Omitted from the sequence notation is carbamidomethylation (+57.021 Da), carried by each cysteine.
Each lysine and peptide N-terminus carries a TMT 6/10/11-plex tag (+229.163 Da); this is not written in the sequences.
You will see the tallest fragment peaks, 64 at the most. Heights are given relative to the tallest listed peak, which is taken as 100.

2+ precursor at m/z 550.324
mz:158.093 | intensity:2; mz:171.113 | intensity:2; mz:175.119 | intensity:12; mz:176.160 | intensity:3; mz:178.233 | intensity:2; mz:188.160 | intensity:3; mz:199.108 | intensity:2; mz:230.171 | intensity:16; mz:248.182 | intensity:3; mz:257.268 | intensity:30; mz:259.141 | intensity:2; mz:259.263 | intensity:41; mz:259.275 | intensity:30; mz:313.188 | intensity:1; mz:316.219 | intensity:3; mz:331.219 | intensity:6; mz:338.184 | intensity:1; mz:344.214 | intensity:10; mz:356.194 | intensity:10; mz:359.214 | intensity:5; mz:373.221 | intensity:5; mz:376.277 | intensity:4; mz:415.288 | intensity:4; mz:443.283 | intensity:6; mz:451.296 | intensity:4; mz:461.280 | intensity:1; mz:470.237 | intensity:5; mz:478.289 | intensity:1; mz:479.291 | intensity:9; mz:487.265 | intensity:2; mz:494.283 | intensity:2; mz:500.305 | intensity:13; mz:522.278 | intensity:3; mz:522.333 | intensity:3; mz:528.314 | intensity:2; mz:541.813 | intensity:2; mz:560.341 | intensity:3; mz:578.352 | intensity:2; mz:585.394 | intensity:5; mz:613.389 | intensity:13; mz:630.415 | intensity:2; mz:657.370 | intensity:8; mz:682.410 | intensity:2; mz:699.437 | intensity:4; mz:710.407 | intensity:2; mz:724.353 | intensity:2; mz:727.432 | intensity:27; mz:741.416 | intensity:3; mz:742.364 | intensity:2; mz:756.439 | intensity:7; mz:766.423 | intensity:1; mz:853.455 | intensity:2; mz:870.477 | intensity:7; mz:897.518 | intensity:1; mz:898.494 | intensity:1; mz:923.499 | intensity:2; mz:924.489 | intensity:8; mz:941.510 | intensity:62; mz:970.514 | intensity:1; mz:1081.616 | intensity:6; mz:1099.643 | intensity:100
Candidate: NVGLNPTR - 99%
Modifications: only the fixed ones
Bond coverage: 6 of 7
Protein: 3-phosphoshikimate 1-carboxyvinyltransferase (aroA, P20691)
Residues: 253-260
Residues the ladder does not order: P6-T7
Fragment ions:
* 1099.643 = p+
* 727.432 = b5+
* 230.171 = whole tag
* 613.389 = b4+
* 500.305 = b3+
* 175.119 = y1+
* 344.214 = b1+
* 356.194 = y3-NH3+
* 657.370 = y6+
* 756.439 = y7+
* 443.283 = b2+
* 585.394 = a4+
* 470.237 = y4-NH3+
* 373.221 = y3+
* 415.288 = a2+
* 699.437 = a5+
* 316.219 = a1+
* 259.141 = y2-NH3+
* 541.813 = p-NH3++
* 487.265 = y4+
* 710.407 = b5-NH3+
* 158.093 = y1-NH3+

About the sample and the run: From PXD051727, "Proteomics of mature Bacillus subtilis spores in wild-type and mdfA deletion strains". Biological source: Bacillus subtilis PY79. Conditions of this sample: strain: PY79; material: mature spores; extract: high pH reversed-phase peptide fraction; fraction: 4. The proteins had been digested by trypsin. The instrument was Orbitrap Fusion.